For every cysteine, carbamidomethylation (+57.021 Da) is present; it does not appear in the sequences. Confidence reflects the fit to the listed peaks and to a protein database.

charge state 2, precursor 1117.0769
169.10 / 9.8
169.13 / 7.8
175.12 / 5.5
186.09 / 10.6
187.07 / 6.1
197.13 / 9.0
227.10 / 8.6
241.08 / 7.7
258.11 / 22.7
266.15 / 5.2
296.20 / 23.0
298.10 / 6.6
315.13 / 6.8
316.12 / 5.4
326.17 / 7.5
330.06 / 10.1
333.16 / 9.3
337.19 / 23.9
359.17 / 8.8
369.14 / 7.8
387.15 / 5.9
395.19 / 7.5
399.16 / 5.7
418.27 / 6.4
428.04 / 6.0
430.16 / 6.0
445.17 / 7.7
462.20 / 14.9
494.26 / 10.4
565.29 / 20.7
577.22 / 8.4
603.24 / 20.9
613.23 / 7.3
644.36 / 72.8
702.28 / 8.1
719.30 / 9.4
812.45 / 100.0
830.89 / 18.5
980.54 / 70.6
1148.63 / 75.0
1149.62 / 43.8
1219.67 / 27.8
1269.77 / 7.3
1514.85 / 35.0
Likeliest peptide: FGQEDAAPVVAPAPAPAPEVATK [90%]
Theoretical neutral mass: 2232.1426 Da
Intensity explained: 78%
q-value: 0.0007
Source protein: Outer membrane protein A (ompA, P24017)
Protein's organism: Klebsiella pneumoniae
Neutral mass: 2232.139 Da
Marked peaks:
169.10 / 9.8 AP internal
169.13 / 7.8 PV-CO internal
175.12 / 5.5 ?
186.09 / 10.6 GQ internal
187.07 / 6.1 DA internal
197.13 / 9.0 PV internal
227.10 / 8.6 PE internal
241.08 / 7.7 ?
258.11 / 22.7 QE internal
266.15 / 5.2 PAP internal
296.20 / 23.0 PVV internal
298.10 / 6.6 EDA-H2O internal
315.13 / 6.8 GQE internal
316.12 / 5.4 EDA internal
326.17 / 7.5 PEV internal
330.06 / 10.1 ?
333.16 / 9.3 b3
337.19 / 23.9 APAP internal
359.17 / 8.8 ?
369.14 / 7.8 ?
387.15 / 5.9 EDAA internal
395.19 / 7.5 PAPE internal
399.16 / 5.7 ?
418.27 / 6.4 y4
428.04 / 6.0 ?
430.16 / 6.0 ?
445.17 / 7.7 b4-NH3
462.20 / 14.9 b4
494.26 / 10.4 PAPEV internal
565.29 / 20.7 ?
577.22 / 8.4 b5
603.24 / 20.9 ?
613.23 / 7.3 ?
644.36 / 72.8 y6
702.28 / 8.1 b7-NH3
719.30 / 9.4 b7
812.45 / 100.0 y8
830.89 / 18.5 ?
980.54 / 70.6 y10
1148.63 / 75.0 y12
1149.62 / 43.8 ?
1219.67 / 27.8 y13
1269.77 / 7.3 ?
1514.85 / 35.0 y16

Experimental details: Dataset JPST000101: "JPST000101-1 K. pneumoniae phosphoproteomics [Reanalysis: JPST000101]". Species sampled: Klebsiella pneumoniae. Experimental condition: extract: phosphopeptide enrichment. Protease used: trypsin. Spectra were acquired on TripleTOF 5600.